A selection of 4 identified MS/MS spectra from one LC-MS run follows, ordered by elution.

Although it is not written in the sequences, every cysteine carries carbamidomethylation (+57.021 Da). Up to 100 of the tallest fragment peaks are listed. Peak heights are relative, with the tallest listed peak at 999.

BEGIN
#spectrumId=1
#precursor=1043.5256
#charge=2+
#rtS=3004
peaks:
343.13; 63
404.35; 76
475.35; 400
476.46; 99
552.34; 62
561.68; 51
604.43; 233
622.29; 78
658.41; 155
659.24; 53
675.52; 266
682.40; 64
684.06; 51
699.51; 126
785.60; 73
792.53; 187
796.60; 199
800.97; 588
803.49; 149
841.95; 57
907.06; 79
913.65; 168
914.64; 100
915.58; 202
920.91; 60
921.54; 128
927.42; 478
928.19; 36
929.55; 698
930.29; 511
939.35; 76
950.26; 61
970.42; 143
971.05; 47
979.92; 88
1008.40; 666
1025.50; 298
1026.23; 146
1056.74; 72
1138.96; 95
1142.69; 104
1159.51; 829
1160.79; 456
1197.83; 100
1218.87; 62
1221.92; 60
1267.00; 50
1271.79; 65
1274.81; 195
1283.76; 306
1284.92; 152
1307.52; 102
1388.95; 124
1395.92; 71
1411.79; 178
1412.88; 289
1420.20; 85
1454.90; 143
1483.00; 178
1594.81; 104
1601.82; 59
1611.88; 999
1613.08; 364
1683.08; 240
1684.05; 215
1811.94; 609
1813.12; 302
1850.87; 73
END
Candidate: LDKENVLDRAEQAEAEQK [confident, 99%]
Modified residues: none; Elemental formula: C86H144N26O34; Precursor error: +1.4 ppm; Protein match: Tropomyosin alpha-3 chain (Tpm3, P21107); Species: Mus musculus; Neutral mass: 2085.037 Da
Identified fragments: y3 (404.35); y4 (475.35); y4 iso1 (476.46); y5 (604.43); y6-NH3 (658.41); y6-NH3 iso1 (659.24); y6 (675.52); b6-NH3 (682.40); b6 (699.51); y7-H2O (785.60); y14^2+ (800.97); y7 (803.49); b15^2+ (841.95); y8-NH3 (915.58); b8 (927.42); y16^2+ (929.55); y10-NH3 (1142.69); y10 (1159.51); y11 (1274.81); b11 (1283.76); b11 iso1 (1284.92); b12 (1411.79); a13 (1454.90); b13 (1483.00); b14-NH3 (1594.81); b14 (1611.88); b14 iso1 (1613.08); b15 (1683.08); b15 iso1 (1684.05); b16 (1811.94); b16 iso1 (1813.12)

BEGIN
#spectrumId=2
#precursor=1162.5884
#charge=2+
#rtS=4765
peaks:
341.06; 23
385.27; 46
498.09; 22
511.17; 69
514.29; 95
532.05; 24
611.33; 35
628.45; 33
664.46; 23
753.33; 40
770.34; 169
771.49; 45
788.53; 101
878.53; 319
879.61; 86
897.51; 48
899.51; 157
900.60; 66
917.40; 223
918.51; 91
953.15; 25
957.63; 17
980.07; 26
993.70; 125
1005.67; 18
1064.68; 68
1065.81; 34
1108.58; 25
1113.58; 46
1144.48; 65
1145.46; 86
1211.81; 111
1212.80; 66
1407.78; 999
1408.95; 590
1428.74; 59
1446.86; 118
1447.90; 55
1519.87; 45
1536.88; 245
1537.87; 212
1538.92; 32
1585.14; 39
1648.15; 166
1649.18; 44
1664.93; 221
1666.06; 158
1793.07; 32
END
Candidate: ECLEKQEPVFADTNLYVLR [fairly confident, 90%]
Modified residues: only the fixed ones; Elemental formula: C103H162N26O33S; Precursor error: +4.5 ppm; Protein match: Histone-lysine N-methyltransferase Smyd1 (Smyd1, P97443); Species: Mus musculus; Neutral mass: 2323.162 Da
Identified fragments: b3-H2O (385.27); b4-H2O (514.29); b4 (532.05); b6-H2O (770.34); b6 (788.53); y7 (878.53); y7 iso1 (879.61); b7-H2O (899.51); b7 (917.40); b7 iso1 (918.51); y8 (993.70); y9 (1064.68); y9 iso1 (1065.81); b9 (1113.58); y10 (1211.81); y10 iso1 (1212.80); y12 (1407.78); y12 iso1 (1408.95); b12-H2O (1428.74); b12 (1446.86); b12 iso1 (1447.90); y13 (1536.88); y13 iso1 (1537.87); y14 (1664.93); y14 iso1 (1666.06); y15 (1793.07)

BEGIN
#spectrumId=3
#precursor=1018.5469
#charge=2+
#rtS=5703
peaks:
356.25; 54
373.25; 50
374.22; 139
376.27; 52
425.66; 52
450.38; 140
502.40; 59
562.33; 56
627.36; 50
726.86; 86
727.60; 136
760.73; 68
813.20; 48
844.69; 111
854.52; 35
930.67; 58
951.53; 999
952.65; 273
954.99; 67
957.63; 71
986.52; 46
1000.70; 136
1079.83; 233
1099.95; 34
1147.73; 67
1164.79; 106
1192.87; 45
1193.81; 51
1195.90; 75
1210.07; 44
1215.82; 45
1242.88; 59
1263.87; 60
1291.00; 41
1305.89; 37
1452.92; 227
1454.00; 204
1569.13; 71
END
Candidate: LLEIDPYLKPFAADFQR [fairly confident, 90%]
Modified residues: none; Elemental formula: C97H146N22O26; Precursor error: +0.7 ppm; Neutral mass: 2035.079 Da
Identified fragments: b3 (356.25); y3 (450.38); y12^2+ (726.86); b7 (844.69); y7 (854.52); y8 (951.53); y8 iso1 (952.65); b8 (957.63); y9 (1079.83); b10-H2O (1164.79); y10 (1192.87); y12 (1452.92); b14-H2O (1569.13)

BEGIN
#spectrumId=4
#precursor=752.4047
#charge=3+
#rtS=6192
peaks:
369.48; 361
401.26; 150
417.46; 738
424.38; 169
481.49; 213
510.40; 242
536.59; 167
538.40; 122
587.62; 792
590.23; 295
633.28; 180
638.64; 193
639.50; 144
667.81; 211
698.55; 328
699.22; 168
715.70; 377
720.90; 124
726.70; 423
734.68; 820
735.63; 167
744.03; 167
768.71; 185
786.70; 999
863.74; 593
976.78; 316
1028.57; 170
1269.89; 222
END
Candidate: ALGSNLQTENLQSLAQGLLER [fairly confident, 90%]
Modified residues: none; Elemental formula: C95H163N29O34; Precursor error: +0.2 ppm; Protein match: Connector enhancer of kinase suppressor of Ras 1 (Cnksr1, A2A9K7); Species: Mus musculus; Neutral mass: 2254.192 Da
Identified fragments: y3 (417.46); y5 (587.62); y6-NH3 (698.55); y6 (715.70); b14-H2O^2+ (726.70); y7-H2O or b8-NH3 (768.71); y7 (786.70); b17^2+ (863.74); b19^2+ (976.78); b10 (1028.57); b12 (1269.89)

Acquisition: Species of origin: Mus musculus. The digesting enzyme was trypsin. Instrument: LTQ Orbitrap Elite; fragmentation: CID. Low-resolution MS/MS; allow 0.5 m/z on fragment masses.